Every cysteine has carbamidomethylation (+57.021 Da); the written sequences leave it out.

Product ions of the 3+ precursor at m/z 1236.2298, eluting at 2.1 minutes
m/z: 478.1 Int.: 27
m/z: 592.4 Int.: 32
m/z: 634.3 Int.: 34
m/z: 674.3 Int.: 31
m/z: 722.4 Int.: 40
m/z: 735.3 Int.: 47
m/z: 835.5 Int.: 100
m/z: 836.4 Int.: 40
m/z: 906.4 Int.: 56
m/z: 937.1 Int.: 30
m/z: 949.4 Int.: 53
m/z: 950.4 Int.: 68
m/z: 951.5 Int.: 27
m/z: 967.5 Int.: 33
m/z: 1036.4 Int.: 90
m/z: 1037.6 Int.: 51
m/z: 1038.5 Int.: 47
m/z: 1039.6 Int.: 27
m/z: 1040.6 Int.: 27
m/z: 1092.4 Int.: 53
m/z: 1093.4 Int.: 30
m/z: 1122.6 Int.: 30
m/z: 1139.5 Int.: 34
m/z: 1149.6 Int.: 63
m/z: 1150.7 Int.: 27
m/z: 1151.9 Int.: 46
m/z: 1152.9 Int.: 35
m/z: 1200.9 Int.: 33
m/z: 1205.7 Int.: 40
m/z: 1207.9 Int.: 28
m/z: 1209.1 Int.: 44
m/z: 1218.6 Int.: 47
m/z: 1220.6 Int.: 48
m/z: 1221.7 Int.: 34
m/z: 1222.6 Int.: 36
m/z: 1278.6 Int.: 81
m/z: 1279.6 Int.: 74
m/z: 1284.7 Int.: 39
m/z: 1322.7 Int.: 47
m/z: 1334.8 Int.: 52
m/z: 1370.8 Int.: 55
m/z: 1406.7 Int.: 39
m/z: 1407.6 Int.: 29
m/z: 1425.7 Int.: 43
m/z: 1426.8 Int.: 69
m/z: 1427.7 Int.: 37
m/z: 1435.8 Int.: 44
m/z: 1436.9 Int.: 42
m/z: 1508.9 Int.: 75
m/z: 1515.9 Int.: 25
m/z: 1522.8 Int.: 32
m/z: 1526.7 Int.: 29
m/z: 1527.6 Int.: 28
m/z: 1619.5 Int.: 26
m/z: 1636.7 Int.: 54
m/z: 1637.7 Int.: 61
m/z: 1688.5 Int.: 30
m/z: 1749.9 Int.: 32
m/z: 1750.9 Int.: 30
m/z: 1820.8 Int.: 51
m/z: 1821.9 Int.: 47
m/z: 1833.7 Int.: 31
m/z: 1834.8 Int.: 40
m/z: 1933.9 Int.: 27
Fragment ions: y(5) at 592.4, y(8) +GDA at 835.5, y(9) +A at 906.4, y(13) at 1278.6, y(14) +F at 1425.7, y(15) +T at 1526.7, y(18)^2 +N(+0.98)MT at 937.1, y(24)^2 at 1284.7, y(26)^2 +AT at 1370.8, y(28)^2 +YL at 1508.9, b(8) at 967.5, b(10) +AT at 1139.5, b(14) at 1619.5, b(16) +TL at 1833.7, b(18)^2 +N(+0.98)M at 1040.6, b(28)^2 at 1522.8, b(31)^2 +AFI at 1688.5, b(6)-NH3 at 674.3, b(8)-NH3 at 950.4, b(10)-NH3 at 1122.6, b(11)-H2O at 1222.6, y(8) iso1 at 836.4, b(8)-NH3 iso1 at 951.5, y(13) iso1 at 1279.6, y(15) iso1 at 1527.6, b(16) iso1 at 1834.8
Top candidate: YDANNIYLATTYSETLN(+0.98)MTTFGEDAAGDAFIANK (confidence 45%); or YDANNIYLATTYSETLNMTTFGEDAAGDAFIANK isolated at M+1 (confidence 35%)
The 1 Da shift has two readings: isotope or deamidation.

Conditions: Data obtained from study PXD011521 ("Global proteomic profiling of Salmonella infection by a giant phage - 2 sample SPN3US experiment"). The study profiles the proteome of Salmonella enterica serovar Typhimurium cells infected with the giant phage SPN3US. It compares them with an uninfected culture at 20 minutes post infection. Each sample's gel lane was cut into six slices that were analysed separately. Protease for the digest: trypsin. Analysis was carried out on LTQ Orbitrap Velos. Fragment tolerance: 0.5 m/z.